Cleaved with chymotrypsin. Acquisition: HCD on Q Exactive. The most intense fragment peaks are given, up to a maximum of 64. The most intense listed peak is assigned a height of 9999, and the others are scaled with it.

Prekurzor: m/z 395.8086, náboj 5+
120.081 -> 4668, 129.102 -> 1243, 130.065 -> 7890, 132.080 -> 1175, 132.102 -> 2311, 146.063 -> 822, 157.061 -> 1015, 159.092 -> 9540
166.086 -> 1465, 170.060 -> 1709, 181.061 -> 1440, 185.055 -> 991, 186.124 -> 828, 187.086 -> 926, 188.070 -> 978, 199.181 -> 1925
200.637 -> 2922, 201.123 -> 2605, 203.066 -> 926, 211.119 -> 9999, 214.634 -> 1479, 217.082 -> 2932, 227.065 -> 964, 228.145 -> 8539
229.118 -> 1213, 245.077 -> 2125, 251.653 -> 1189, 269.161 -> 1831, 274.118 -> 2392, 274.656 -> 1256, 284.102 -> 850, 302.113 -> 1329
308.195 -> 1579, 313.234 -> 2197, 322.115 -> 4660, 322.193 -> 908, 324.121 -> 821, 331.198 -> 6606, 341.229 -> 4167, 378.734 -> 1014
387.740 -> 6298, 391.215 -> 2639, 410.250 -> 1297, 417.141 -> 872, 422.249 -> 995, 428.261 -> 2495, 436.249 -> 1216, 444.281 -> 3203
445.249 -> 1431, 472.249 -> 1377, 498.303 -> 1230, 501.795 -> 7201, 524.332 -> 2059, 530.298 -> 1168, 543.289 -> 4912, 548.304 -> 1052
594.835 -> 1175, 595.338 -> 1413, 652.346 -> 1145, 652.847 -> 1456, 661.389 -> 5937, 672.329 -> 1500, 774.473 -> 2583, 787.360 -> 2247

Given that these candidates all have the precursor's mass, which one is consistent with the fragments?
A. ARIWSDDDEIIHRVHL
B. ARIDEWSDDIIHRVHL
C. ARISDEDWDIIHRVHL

Answer C: ARISDEDWDIIHRVHL. Compare the matched b and y ions: 10 for A, 11 for B and 18 for C.

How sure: high
Assigned peaks: {"211.12": "b2-NH3+", "159.09": "imm. W", "228.15": "b2+", "501.80": "y8++", "331.20": "y5++", "387.74": "y6++", "661.39": "y5+", "543.29": "b5+", "341.23": "b3+", "444.28": "y7++", "217.08": "int(DE-CO)", "201.12": "int(IS)", "774.47": "y6+", "428.26": "b4+", "274.12": "int(DW-CO)", "132.10": "y1+", "787.36": "b7+", "313.23": "a3+", "245.08": "int(DE)", "524.33": "y4+", "269.16": "y2+", "672.33": "b6+", "214.63": "b4++", "652.85": "y10++ M+1", "595.34": "y9++ M+1", "472.25": "int(RISD)", "302.11": "int(DW)", "410.25": "b4-H2O+", "229.12": "int(DI)", "594.84": "y9++", "652.35": "y10++", "185.06": "int(SD-H2O)", "227.07": "int(DE-H2O)", "203.07": "int(SD)", "417.14": "int(DWD)"}